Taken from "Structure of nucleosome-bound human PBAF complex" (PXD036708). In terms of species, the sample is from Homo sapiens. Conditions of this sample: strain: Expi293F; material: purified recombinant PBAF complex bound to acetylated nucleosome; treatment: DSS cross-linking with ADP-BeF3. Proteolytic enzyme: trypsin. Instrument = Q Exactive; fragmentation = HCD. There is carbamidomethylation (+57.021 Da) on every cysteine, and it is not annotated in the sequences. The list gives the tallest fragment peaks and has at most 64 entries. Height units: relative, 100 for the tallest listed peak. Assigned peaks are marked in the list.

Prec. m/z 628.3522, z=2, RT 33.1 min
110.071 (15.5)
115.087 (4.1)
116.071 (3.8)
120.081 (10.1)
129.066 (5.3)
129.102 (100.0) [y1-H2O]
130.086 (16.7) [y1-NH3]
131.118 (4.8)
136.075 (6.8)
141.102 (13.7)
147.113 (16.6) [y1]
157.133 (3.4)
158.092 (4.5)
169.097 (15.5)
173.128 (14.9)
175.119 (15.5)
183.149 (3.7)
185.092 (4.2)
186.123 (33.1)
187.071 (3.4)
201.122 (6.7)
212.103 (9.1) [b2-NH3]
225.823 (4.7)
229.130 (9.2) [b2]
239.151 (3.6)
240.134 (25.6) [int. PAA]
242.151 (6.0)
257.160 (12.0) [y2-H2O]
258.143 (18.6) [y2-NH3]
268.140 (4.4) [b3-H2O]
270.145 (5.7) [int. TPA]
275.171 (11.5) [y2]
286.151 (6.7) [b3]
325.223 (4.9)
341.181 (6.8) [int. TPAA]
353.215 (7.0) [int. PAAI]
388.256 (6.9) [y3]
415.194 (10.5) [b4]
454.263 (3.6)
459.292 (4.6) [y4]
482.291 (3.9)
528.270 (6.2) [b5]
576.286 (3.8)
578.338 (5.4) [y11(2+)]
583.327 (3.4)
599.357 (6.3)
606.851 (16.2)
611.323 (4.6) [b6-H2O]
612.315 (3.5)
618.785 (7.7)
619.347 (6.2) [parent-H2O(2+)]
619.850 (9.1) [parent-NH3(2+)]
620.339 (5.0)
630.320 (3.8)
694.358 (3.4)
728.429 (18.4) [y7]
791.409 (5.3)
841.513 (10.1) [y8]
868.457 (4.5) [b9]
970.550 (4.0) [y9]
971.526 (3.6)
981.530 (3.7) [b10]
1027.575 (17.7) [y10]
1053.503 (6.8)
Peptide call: (+43.01)-GKGEITPAAIQK
Certainty: 0.85
Elemental formula: C54H94N16O18 | Mass error: -2.7 ppm | Protein: Protein SSXT (SS18, Q15532) | Organism: Homo sapiens | Observed mass: 1254.690 Da | Order not fixed by the main ion series: T6-A8